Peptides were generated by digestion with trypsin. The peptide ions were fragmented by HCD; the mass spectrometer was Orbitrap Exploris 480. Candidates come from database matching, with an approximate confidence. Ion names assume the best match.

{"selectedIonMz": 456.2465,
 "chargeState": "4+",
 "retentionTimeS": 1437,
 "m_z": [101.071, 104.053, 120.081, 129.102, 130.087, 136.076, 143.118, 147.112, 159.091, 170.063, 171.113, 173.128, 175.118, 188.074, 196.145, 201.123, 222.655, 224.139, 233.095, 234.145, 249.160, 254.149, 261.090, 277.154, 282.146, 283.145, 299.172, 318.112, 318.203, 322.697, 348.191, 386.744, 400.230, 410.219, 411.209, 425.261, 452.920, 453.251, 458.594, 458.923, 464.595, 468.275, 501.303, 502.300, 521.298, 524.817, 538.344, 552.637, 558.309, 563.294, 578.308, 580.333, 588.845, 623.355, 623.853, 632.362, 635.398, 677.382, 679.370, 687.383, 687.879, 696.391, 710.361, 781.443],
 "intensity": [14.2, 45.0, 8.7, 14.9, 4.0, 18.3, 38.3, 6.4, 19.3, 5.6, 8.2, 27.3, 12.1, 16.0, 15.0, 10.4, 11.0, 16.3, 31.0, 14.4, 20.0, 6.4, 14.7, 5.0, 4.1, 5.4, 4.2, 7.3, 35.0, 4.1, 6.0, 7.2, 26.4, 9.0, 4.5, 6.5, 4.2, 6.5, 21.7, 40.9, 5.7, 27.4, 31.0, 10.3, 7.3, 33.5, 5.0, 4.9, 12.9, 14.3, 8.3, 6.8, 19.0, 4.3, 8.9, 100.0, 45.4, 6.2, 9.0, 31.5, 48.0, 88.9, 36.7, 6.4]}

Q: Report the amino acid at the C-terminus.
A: Arginine (R)

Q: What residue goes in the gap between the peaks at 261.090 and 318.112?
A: The difference is 57.022, which corresponds to glycine (G), residue mass 57.021.

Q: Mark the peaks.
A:
175.12,y1
222.66,y3++
322.70,y5++
386.74,y6++
468.28,y7++
524.82,y8++
588.85,y9++
632.36,y10++
696.39,y11++
464.60,y11+++
781.44,y13++
521.30,y13+++
261.09,b2
318.11,b3
580.33,y9-NH3++
623.36,y10-H2O++
623.85,y10-NH3++
687.38,y11-H2O++
687.88,y11-NH3++
233.10,a2
143.12,int(GI-CO)
171.11,int(GI)
249.16,int(LY-CO)
277.15,int(LY)
299.17,int(GIQ)
101.07,immonium Q
104.05,immonium M
136.08,immonium Y

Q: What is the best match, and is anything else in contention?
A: MEGIQSQLYKAELRR [0.99]